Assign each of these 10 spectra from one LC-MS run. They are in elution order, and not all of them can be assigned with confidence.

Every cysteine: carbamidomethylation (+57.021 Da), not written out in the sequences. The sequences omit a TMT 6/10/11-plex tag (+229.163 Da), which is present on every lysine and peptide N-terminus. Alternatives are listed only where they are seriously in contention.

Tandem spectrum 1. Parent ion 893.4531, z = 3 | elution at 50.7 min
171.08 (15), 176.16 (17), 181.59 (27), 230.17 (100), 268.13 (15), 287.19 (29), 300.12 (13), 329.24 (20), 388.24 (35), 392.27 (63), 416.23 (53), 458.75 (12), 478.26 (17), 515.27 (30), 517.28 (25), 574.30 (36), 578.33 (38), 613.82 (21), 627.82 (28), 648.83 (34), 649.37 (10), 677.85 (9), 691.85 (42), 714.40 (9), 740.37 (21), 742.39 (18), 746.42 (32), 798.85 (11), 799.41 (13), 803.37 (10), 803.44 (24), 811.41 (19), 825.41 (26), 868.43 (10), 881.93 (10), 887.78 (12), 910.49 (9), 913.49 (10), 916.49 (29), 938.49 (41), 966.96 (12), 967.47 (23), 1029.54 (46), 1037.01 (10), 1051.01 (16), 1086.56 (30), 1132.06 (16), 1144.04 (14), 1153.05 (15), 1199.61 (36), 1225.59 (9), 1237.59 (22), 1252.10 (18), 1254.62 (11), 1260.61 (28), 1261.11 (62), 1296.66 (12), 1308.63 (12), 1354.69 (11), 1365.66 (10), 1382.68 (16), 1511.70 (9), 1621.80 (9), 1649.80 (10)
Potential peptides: none found

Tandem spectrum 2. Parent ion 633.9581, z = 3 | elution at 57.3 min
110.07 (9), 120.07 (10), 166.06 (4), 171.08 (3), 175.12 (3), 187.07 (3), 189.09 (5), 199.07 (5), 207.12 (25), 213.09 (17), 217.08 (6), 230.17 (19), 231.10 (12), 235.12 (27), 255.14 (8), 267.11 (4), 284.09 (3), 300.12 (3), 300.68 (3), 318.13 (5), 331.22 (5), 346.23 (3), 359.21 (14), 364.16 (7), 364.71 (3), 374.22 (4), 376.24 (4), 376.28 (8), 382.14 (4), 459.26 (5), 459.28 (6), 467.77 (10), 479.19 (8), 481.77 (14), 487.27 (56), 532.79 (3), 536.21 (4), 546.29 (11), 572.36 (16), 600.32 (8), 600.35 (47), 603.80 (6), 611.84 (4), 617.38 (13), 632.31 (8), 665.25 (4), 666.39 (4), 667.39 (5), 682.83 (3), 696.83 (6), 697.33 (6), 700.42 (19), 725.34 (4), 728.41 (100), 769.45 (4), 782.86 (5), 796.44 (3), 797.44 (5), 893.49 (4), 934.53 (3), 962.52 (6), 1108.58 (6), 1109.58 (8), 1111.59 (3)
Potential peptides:
1. EQLQPHEN[Deamidated]GEGNSET via the M+1 peak: 90%
Matched intensity: 75%
Bonds covered: 11 of 14
Protein: Integrin alpha-V (ITGAV, A0A0B8S065)
Explained peaks:
110.07 9 imm(H)
120.07 10 y1
166.06 4 ?
171.08 3 ?
175.12 3 ?
187.07 3 GE internal
189.09 5 SE-CO internal
199.07 5 SE-H2O internal
207.12 25 PH-CO internal
213.09 17 ?
217.08 6 SE internal
230.17 19 cleaved tag
231.10 12 y2-H2O
235.12 27 PH internal
255.14 8 ?
267.11 4 HE internal
284.09 3 ?
300.12 3 ?
300.68 3 ?
318.13 5 y3-H2O
331.22 5 a1
346.23 3 ?
359.21 14 b1
364.16 7 PHE internal
364.71 3 ?
374.22 4 ?
376.24 4 ?
376.28 8 ?
382.14 4 HEN[Deamidated] internal
459.26 5 ?
459.28 6 a2
467.77 10 ?
479.19 8 PHEN[Deamidated] internal
481.77 14 b6 2+
487.27 56 b2
532.79 3 ?
536.21 4 PHEN[Deamidated]G internal
546.29 11 b7 2+
572.36 16 a3
600.32 8 ?
600.35 47 b3
603.80 6 b8 2+
611.84 4 ?
617.38 13 ?
632.31 8 b9 2+
665.25 4 PHEN[Deamidated]GE internal
666.39 4 ?
667.39 5 ?
682.83 3 ?
696.83 6 b10 2+
697.33 6 b10 2+ iso1
700.42 19 a4
725.34 4 b11 2+
728.41 100 b4
769.45 4 ?
782.86 5 ?
796.44 3 ?
797.44 5 ?
893.49 4 ?
934.53 3 a6
962.52 6 b6
1108.58 6 ?
1109.58 8 ?
1111.59 3 ?

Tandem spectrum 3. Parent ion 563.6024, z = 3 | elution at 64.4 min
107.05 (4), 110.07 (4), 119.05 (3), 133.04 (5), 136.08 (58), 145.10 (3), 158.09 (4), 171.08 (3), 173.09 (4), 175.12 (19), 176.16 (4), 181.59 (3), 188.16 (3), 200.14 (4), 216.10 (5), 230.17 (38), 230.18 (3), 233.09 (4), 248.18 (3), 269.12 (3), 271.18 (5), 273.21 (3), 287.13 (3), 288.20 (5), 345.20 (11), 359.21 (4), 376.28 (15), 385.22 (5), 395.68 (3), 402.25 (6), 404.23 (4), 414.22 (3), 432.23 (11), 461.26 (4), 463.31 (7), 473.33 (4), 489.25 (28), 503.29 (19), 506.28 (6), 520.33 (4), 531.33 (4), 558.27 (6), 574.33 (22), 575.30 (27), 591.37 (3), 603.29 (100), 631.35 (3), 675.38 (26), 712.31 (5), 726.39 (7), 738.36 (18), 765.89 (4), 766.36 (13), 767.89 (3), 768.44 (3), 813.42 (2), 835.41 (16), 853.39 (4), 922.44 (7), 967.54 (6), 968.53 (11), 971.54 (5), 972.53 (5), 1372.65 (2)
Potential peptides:
1. DSGNYSCTATNIR via the M+1 peak: 99%
Matched intensity: 76%
Bonds covered: 12 of 12
Explained peaks:
107.05 4 ?
110.07 4 ?
119.05 3 ?
133.04 5 imm(C(cam))
136.08 58 imm(Y)
145.10 3 TA-CO internal
158.09 4 y1-NH3
171.08 3 ?
173.09 4 TA internal
175.12 19 y1
176.16 4 ?
181.59 3 ?
188.16 3 ?
200.14 4 ?
216.10 5 TN internal
230.17 38 cleaved tag
230.18 3 ?
233.09 4 ?
248.18 3 ?
269.12 3 ATN-H2O internal
271.18 5 y2-NH3
273.21 3 ?
287.13 3 ATN internal
288.20 5 y2
345.20 11 b1
359.21 4 ?
376.28 15 ?
385.22 5 y3-NH3
395.68 3 ?
402.25 6 y3
404.23 4 a2
414.22 3 b2-H2O
432.23 11 b2
461.26 4 a3
463.31 7 ?
473.33 4 ?
489.25 28 b3
503.29 19 y4
506.28 6 ?
520.33 4 ?
531.33 4 ?
558.27 6 ?
574.33 22 y5
575.30 27 a4
591.37 3 ?
603.29 100 b4
631.35 3 ?
675.38 26 y6
712.31 5 ?
726.39 7 ?
738.36 18 a5
765.89 4 ?
766.36 13 b5
767.89 3 ?
768.44 3 ?
813.42 2 ?
835.41 16 y7
853.39 4 b6
922.44 7 y8
967.54 6 ?
968.53 11 ?
971.54 5 ?
972.53 5 ?
1372.65 2 ?

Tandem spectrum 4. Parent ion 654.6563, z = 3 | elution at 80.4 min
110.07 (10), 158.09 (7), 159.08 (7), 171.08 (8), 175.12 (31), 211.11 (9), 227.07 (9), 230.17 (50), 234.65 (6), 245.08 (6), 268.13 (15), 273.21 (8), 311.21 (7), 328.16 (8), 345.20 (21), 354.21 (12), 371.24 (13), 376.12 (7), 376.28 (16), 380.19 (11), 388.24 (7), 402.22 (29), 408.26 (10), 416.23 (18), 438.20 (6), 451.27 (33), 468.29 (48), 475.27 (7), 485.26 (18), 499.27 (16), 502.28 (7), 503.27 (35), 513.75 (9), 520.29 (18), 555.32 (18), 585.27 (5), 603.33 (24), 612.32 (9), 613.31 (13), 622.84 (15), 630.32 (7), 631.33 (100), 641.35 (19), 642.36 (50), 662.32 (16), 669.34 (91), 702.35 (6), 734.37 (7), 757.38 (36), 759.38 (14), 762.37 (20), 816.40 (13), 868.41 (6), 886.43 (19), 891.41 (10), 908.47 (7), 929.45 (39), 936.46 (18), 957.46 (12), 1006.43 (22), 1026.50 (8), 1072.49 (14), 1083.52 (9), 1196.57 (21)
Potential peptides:
1. DGPP[Oxidation]GPP[Oxidation]GPP[Oxidation]GPP[Oxidation]GFP[Oxidation]GR: 75%
2. something unlisted: 25%
Explained peaks:
110.07 10 ?
158.09 7 y1-NH3
159.08 7 ?
171.08 8 ?
175.12 31 y1
211.11 9 ?
227.07 9 ?
230.17 50 cleaved tag
234.65 6 ?
245.08 6 ?
268.13 15 GPP[Oxidation] internal
273.21 8 ?
311.21 7 ?
328.16 8 y3-NH3
345.20 21 b1
354.21 12 ?
371.24 13 ?
376.12 7 ?
376.28 16 ?
380.19 11 y7 2+
388.24 7 ?
402.22 29 b2
408.26 10 ?
416.23 18 ?
438.20 6 P[Oxidation]GPP[Oxidation]G internal
451.27 33 ?
468.29 48 ?
475.27 7 ?
485.26 18 ?
499.27 16 b3
502.28 7 ?
503.27 35 ?
513.75 9 y10 2+
520.29 18 ?
555.32 18 ?
585.27 5 P[Oxidation]GPP[Oxidation]GF internal
603.33 24 ?
612.32 9 b4
613.31 13 ?
622.84 15 ?
630.32 7 ?
631.33 100 ?
641.35 19 a5
642.36 50 ?
662.32 16 y6
669.34 91 b5
702.35 6 ?
734.37 7 ?
757.38 36 ?
759.38 14 y7
762.37 20 ?
816.40 13 y8
868.41 6 ?
886.43 19 ?
891.41 10 ?
908.47 7 a8
929.45 39 y9
936.46 18 b8
957.46 12 ?
1006.43 22 ?
1026.50 8 y10
1072.49 14 ?
1083.52 9 y11
1196.57 21 y12

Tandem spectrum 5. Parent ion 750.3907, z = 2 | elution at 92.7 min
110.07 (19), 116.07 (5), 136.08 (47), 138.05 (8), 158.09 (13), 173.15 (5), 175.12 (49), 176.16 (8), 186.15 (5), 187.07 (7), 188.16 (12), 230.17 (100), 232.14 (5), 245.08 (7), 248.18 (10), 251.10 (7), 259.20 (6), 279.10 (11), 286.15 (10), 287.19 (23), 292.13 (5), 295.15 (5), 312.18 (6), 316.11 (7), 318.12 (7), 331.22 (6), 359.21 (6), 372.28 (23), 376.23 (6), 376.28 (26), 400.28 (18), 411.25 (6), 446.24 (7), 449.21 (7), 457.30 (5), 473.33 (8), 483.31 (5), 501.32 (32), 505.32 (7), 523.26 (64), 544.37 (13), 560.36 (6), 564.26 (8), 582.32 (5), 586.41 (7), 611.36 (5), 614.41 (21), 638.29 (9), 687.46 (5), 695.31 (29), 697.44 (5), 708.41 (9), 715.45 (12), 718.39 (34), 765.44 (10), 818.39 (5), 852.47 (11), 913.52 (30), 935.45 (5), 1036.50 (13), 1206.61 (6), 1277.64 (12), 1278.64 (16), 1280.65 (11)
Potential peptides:
1. GITLTM[Oxidation]DYQGR: 99%
Matched intensity: 59%
Bonds covered: 9 of 10
Explained peaks:
110.07 19 ?
116.07 5 ?
136.08 47 imm(Y)
138.05 8 ?
158.09 13 y1-NH3
173.15 5 ?
175.12 49 y1
176.16 8 ?
186.15 5 ?
187.07 7 ?
188.16 12 ?
230.17 100 cleaved tag
232.14 5 y2
245.08 7 ?
248.18 10 ?
251.10 7 ?
259.20 6 a1
279.10 11 ?
286.15 10 ?
287.19 23 b1
292.13 5 ?
295.15 5 ?
312.18 6 ?
316.11 7 ?
318.12 7 ?
331.22 6 ?
359.21 6 ?
372.28 23 a2
376.23 6 ?
376.28 26 ?
400.28 18 b2
411.25 6 ?
446.24 7 ?
449.21 7 ?
457.30 5 ?
473.33 8 a3
483.31 5 b3-H2O
501.32 32 b3
505.32 7 ?
523.26 64 y4
544.37 13 ?
560.36 6 ?
564.26 8 ?
582.32 5 ?
586.41 7 a4
611.36 5 ?
614.41 21 b4
638.29 9 y5
687.46 5 a5
695.31 29 ?
697.44 5 b5-H2O
708.41 9 ?
715.45 12 b5
718.39 34 p-CH4SO 2+
765.44 10 ?
818.39 5 ?
852.47 11 ?
913.52 30 b7-CH4SO
935.45 5 y8-CH4SO
1036.50 13 y9-CH4SO
1206.61 6 ?
1277.64 12 ?
1278.64 16 ?
1280.65 11 ?

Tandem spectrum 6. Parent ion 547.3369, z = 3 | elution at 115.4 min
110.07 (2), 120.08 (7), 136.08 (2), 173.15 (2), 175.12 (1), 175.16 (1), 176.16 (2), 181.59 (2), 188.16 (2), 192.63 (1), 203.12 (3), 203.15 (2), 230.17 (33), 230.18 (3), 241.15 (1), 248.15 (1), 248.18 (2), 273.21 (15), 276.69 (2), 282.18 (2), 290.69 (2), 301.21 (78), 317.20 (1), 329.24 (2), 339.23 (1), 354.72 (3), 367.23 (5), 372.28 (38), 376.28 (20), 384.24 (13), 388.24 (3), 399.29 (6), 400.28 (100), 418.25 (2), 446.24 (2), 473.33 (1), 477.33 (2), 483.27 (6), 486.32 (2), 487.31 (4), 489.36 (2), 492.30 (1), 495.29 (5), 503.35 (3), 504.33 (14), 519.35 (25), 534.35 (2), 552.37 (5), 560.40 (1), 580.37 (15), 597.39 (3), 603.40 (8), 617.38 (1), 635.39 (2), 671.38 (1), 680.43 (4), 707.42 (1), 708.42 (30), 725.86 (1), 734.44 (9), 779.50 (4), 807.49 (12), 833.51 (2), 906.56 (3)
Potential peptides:
1. PGPVQVVMVQK: 99%
Matched intensity: 33%
Bonds covered: 8 of 10
Protein: Atlastin GTPase 3 (ATL3, A0A0B8RTX1)
Explained peaks:
110.07 2 ?
120.08 7 ?
136.08 2 ?
173.15 2 ?
175.12 1 ?
175.16 1 ?
176.16 2 ?
181.59 2 ?
188.16 2 ?
192.63 1 ?
203.12 3 ?
203.15 2 ?
230.17 33 cleaved tag
230.18 3 ?
241.15 1 ?
248.15 1 ?
248.18 2 ?
273.21 15 ?
276.69 2 ?
282.18 2 ?
290.69 2 ?
301.21 78 ?
317.20 1 ?
329.24 2 ?
339.23 1 ?
354.72 3 ?
367.23 5 ?
372.28 38 ?
376.28 20 y1
384.24 13 b2
388.24 3 ?
399.29 6 ?
400.28 100 ?
418.25 2 ?
446.24 2 ?
473.33 1 ?
477.33 2 ?
483.27 6 ?
486.32 2 y2-H2O
487.31 4 y2-NH3
489.36 2 ?
492.30 1 ?
495.29 5 ?
503.35 3 ?
504.33 14 y2
519.35 25 ?
534.35 2 ?
552.37 5 a4
560.40 1 ?
580.37 15 b4
597.39 3 ?
603.40 8 y3
617.38 1 ?
635.39 2 ?
671.38 1 ?
680.43 4 a5
707.42 1 ?
708.42 30 b5
725.86 1 ?
734.44 9 y4
779.50 4 a6
807.49 12 b6
833.51 2 y5
906.56 3 b7

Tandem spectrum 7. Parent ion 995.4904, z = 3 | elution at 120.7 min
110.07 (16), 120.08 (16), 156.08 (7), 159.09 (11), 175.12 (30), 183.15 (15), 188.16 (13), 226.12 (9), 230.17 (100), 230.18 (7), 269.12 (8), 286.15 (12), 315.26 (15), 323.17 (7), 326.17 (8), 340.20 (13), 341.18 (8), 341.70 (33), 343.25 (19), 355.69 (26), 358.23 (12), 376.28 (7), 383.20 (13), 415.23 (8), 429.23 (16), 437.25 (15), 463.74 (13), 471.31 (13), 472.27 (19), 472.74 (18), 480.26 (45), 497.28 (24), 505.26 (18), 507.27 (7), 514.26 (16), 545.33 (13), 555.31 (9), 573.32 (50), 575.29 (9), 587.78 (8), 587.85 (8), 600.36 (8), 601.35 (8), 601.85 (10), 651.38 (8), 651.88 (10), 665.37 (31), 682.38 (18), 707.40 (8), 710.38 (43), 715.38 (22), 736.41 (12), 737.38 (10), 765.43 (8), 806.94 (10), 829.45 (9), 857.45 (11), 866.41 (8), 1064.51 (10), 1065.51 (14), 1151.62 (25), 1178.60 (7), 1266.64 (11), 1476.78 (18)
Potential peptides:
1. QNTHFSTM[Oxidation]EWPIDGGTSLAPAPPQR via the M+1 peak: 95%
Matched intensity: 65%
Bonds covered: 13 of 24
Explained peaks:
110.07 16 imm(H)
120.08 16 imm(F)
156.08 7 ?
159.09 11 imm(W)
175.12 30 y1
183.15 15 ?
188.16 13 ?
226.12 9 PQ internal
230.17 100 cleaved tag
230.18 7 ?
269.12 8 ?
286.15 12 y2-NH3
315.26 15 ?
323.17 7 PPQ internal
326.17 8 PID internal
340.20 13 ?
341.18 8 ?
341.70 33 ?
343.25 19 ?
355.69 26 b4 2+
358.23 12 b1
376.28 7 ?
383.20 13 y3-NH3
415.23 8 ?
429.23 16 b5 2+
437.25 15 ?
463.74 13 b6-H2O 2+
471.31 13 ?
472.27 19 b2
472.74 18 b6 2+
480.26 45 y4-NH3
497.28 24 y4
505.26 18 ?
507.27 7 ?
514.26 16 b7-H2O 2+
545.33 13 a3
555.31 9 b3-H2O
573.32 50 b3
575.29 9 ?
587.78 8 b8-H2O 2+
587.85 8 ?
600.36 8 ?
601.35 8 ?
601.85 10 ?
651.38 8 ?
651.88 10 ?
665.37 31 y6
682.38 18 a4
707.40 8 ?
710.38 43 b4
715.38 22 ?
736.41 12 y7
737.38 10 ?
765.43 8 ?
806.94 10 ?
829.45 9 a5
857.45 11 b5
866.41 8 ?
1064.51 10 ?
1065.51 14 ?
1151.62 25 y12
1178.60 7 ?
1266.64 11 y13
1476.78 18 y15

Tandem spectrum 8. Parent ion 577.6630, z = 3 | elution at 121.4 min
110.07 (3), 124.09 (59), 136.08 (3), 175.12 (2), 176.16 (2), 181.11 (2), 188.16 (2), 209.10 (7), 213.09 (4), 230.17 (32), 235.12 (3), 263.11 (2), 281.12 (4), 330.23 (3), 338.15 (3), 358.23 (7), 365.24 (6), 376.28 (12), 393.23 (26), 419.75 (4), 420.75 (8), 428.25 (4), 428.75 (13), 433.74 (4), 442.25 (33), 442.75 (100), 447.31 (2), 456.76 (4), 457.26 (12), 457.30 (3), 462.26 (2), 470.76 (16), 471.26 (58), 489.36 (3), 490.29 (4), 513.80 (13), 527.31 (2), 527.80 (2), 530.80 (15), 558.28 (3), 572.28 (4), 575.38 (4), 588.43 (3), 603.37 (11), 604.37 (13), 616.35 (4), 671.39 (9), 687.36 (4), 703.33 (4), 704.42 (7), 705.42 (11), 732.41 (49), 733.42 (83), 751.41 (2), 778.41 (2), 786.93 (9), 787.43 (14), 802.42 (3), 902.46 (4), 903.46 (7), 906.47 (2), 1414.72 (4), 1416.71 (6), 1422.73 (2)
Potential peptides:
1. QVVDSAYEVIK with a sodium ion in place of a proton (+21.982 Da) (unlocalised): 25%
2. something unlisted: 75%
Explained peaks:
110.07 3 ?
124.09 59 ?
136.08 3 imm(Y)
175.12 2 ?
176.16 2 ?
181.11 2 ?
188.16 2 ?
209.10 7 ?
213.09 4 ?
230.17 32 cleaved tag
235.12 3 ?
263.11 2 ?
281.12 4 ?
330.23 3 a1
338.15 3 ?
358.23 7 b1
365.24 6 ?
376.28 12 y1
393.23 26 ?
419.75 4 ?
420.75 8 ?
428.25 4 ?
428.75 13 ?
433.74 4 ?
442.25 33 ?
442.75 100 ?
447.31 2 ?
456.76 4 ?
457.26 12 ?
457.30 3 b2
462.26 2 ?
470.76 16 ?
471.26 58 ?
489.36 3 y2
490.29 4 ?
513.80 13 ?
527.31 2 ?
527.80 2 ?
530.80 15 y7 2+
558.28 3 ?
572.28 4 ?
575.38 4 ?
588.43 3 y3
603.37 11 ?
604.37 13 ?
616.35 4 ?
671.39 9 b4
687.36 4 ?
703.33 4 ?
704.42 7 ?
705.42 11 ?
732.41 49 ?
733.42 83 ?
751.41 2 ?
778.41 2 ?
786.93 9 ?
787.43 14 ?
802.42 3 ?
902.46 4 ?
903.46 7 ?
906.47 2 ?
1414.72 4 ?
1416.71 6 ?
1422.73 2 ?

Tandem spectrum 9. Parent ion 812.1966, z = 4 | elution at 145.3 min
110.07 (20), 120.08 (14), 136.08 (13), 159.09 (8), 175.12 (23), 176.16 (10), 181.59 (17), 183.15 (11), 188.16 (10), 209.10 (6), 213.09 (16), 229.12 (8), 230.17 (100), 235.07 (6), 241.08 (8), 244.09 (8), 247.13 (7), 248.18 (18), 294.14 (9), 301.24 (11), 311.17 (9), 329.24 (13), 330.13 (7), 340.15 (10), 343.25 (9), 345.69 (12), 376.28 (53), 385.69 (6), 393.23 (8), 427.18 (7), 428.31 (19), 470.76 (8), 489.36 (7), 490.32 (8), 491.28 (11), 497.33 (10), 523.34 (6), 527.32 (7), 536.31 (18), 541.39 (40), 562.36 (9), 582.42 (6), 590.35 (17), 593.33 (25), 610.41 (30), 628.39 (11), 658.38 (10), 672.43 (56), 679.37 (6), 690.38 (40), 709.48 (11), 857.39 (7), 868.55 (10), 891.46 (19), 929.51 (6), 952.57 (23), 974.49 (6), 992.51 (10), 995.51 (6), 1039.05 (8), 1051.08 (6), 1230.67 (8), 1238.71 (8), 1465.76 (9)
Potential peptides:
1. VVLMPVNAGQPLHASNIELLDNPGCK via the M+1 peak: 90%
Matched intensity: 48%
Bonds covered: 11 of 25
Explained peaks:
110.07 20 imm(H)
120.08 14 ?
136.08 13 ?
159.09 8 ?
175.12 23 ?
176.16 10 ?
181.59 17 ?
183.15 11 ?
188.16 10 ?
209.10 6 ?
213.09 16 ?
229.12 8 ?
230.17 100 cleaved tag
235.07 6 ?
241.08 8 ?
244.09 8 ?
247.13 7 ?
248.18 18 ?
294.14 9 ?
301.24 11 a1
311.17 9 PVN internal
329.24 13 b1
330.13 7 ?
340.15 10 ?
343.25 9 ?
345.69 12 y4 2+
376.28 53 y1
385.69 6 ?
393.23 8 ?
427.18 7 ?
428.31 19 b2
470.76 8 ?
489.36 7 ?
490.32 8 ?
491.28 11 ?
497.33 10 ?
523.34 6 ?
527.32 7 ?
536.31 18 y2
541.39 40 b3
562.36 9 ?
582.42 6 ?
590.35 17 ?
593.33 25 y3
610.41 30 ?
628.39 11 ?
658.38 10 ?
672.43 56 b4
679.37 6 ?
690.38 40 y4
709.48 11 ?
857.39 7 ?
868.55 10 b6
891.46 19 ?
929.51 6 b16 2+
952.57 23 ?
974.49 6 ?
992.51 10 ?
995.51 6 y16-NH3 2+
1039.05 8 ?
1051.08 6 ?
1230.67 8 ?
1238.71 8 b10
1465.76 9 ?

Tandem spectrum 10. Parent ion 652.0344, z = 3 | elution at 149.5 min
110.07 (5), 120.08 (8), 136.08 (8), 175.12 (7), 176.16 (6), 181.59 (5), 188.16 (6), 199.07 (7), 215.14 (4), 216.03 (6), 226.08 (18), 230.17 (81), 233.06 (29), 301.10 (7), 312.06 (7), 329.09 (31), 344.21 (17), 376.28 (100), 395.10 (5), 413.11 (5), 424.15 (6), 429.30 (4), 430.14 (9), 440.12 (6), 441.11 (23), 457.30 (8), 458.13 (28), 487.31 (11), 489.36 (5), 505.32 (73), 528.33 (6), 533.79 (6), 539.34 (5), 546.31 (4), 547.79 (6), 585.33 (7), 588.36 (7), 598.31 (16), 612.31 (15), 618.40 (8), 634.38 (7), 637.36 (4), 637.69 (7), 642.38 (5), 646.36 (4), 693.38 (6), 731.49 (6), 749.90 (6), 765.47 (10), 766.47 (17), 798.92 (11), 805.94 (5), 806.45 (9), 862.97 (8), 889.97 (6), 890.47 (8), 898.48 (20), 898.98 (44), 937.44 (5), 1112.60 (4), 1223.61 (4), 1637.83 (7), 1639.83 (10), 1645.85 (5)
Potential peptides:
1. NLANTVTEEILEK with a sodium ion in place of a proton (+21.982 Da) (unlocalised): 90%
Explained peaks:
110.07 5 ?
120.08 8 ?
136.08 8 ?
175.12 7 ?
176.16 6 ?
181.59 5 ?
188.16 6 ?
199.07 7 ?
215.14 4 ?
216.03 6 ?
226.08 18 ?
230.17 81 cleaved tag
233.06 29 ?
301.10 7 ?
312.06 7 ?
329.09 31 ?
344.21 17 b1
376.28 100 y1
395.10 5 ?
413.11 5 ?
424.15 6 ?
429.30 4 a2
430.14 9 ?
440.12 6 ?
441.11 23 ?
457.30 8 b2
458.13 28 ?
487.31 11 y2-H2O
489.36 5 ?
505.32 73 y2
528.33 6 b3
533.79 6 ?
539.34 5 ?
546.31 4 ?
547.79 6 ?
585.33 7 ?
588.36 7 ?
598.31 16 ?
612.31 15 ?
618.40 8 y3
634.38 7 ?
637.36 4 ?
637.69 7 ?
642.38 5 b4
646.36 4 p-NH3 3+
693.38 6 ?
731.49 6 y4
749.90 6 ?
765.47 10 ?
766.47 17 ?
798.92 11 ?
805.94 5 y12 2+
806.45 9 ?
862.97 8 ?
889.97 6 ?
890.47 8 ?
898.48 20 ?
898.98 44 ?
937.44 5 ?
1112.60 4 y7
1223.61 4 b9
1637.83 7 ?
1639.83 10 ?
1645.85 5 ?

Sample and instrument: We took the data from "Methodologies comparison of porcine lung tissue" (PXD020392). Sample species: Sus scrofa domesticus. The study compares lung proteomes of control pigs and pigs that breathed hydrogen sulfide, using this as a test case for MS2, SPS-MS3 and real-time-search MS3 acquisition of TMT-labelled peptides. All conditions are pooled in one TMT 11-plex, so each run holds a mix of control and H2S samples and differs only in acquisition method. Lung proteins extracted by boiling in SDS/NP-40 lysis buffer, BCA and in-gel quantitation, TMT 11-plex labelling, peptide fractionation, Orbitrap LC-MS with MS2, SPS-MS3 or RTS-MS3 acquisition. Sample details: material: lung tissue; tmt mix: control and hydrogen sulfide inhalation lung samples; fraction: fraction 4. The sample was digested using trypsin. Instrument: Orbitrap Fusion Lumos (fragmentation by HCD).